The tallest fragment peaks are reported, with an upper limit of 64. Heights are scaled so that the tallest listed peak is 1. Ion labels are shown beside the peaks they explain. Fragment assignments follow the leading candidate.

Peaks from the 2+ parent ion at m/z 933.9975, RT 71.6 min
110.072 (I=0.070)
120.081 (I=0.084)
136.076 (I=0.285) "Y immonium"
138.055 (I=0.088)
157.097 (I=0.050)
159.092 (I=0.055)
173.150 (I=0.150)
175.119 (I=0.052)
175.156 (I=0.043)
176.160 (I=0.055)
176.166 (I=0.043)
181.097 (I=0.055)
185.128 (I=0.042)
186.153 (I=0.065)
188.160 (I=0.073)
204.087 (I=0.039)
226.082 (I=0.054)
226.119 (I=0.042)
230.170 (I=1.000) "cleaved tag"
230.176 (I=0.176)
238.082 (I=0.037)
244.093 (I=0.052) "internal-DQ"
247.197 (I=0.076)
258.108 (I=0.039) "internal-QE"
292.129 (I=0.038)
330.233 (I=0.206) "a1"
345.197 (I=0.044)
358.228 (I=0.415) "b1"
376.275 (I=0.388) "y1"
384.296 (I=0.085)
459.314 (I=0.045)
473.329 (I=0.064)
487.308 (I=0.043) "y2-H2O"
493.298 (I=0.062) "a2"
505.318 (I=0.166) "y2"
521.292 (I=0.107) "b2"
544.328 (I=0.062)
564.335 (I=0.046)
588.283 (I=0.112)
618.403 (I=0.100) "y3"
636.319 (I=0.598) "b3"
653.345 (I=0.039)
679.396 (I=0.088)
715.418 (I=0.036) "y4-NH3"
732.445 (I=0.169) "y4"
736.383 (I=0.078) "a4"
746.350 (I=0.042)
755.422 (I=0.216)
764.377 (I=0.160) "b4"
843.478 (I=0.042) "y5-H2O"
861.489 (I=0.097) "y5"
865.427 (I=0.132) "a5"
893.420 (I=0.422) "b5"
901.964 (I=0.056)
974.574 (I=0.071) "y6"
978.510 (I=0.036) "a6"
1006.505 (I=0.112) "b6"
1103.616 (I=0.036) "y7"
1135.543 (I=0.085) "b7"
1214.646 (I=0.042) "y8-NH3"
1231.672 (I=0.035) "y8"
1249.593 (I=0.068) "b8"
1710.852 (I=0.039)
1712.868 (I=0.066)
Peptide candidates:
1. [TMT6plex]-QYDQEIENLEK[TMT6plex] (very high, 99%)
Monoisotopic mass: 1865.9777 Da
Intensity explained: 68%
Bond coverage: 10 of 10
From protein: STE20-like serine/threonine-protein kinase (SLK, Q9H2G2)
Neutral mass: 1865.980 Da
Order not shown by the fragments: none

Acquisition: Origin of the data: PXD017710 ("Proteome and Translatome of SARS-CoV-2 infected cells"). The analysed material came from Homo sapiens. Conditions of this sample: run type: fraction series; material: cells; fraction: 2. The protein sample was treated with trypsin for digestion. Instrument used: Q Exactive HF. Fragmentation used: HCD.